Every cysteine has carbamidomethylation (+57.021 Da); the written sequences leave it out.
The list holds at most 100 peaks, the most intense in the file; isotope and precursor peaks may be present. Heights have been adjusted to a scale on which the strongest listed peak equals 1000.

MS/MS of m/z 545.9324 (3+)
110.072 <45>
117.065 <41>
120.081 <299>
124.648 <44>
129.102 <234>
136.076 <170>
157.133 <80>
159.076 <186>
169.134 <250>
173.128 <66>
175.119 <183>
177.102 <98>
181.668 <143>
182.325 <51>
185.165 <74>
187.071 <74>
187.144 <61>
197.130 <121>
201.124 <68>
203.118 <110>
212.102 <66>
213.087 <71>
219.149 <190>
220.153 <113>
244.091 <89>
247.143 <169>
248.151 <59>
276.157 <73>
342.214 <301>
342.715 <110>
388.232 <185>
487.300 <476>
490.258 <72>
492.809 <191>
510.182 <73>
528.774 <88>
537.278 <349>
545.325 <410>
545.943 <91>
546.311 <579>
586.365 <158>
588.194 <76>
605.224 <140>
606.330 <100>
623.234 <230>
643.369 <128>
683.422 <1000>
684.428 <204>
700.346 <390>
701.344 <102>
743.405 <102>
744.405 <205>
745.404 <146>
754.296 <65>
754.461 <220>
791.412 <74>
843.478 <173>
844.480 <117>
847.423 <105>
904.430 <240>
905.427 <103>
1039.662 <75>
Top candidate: QEYDSMQAPVVGGVR 0.99
Mods: none
Molecular formula: C69H110N20O24S
Precursor mass error: +1.9 ppm
Bonds covered: 7 of 14
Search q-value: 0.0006
Source protein: Translation initiation factor IF-2 (infB, P9WKK1)
Taxon: Mycobacterium tuberculosis
Identified fragments: imm Y (136.076), y1 (175.119), y7²⁺ (342.214), y7²⁺ iso1 (342.715), y4 (388.232), y5 (487.300), y6 (586.365), b5-H2O (605.224), b5 (623.234), y7 (683.422), y7 iso1 (684.428), y8 (754.461)

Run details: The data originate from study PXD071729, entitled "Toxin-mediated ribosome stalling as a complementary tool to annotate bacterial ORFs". The sample was prepared from Mycobacterium tuberculosis H37Rv. The study uses induction of the ribosome-stalling toxin VapC4 in Mycobacterium tuberculosis to find newly synthesized proteins and help annotate open reading frames. A vapC4 expression plasmid was induced (or not) with anhydrotetracycline in a parental strain and a vapBC4 deletion strain, and nascent proteins were labelled and enriched. Peptides were generated by digestion with trypsin. The experiment used Orbitrap Eclipse as its mass spectrometer.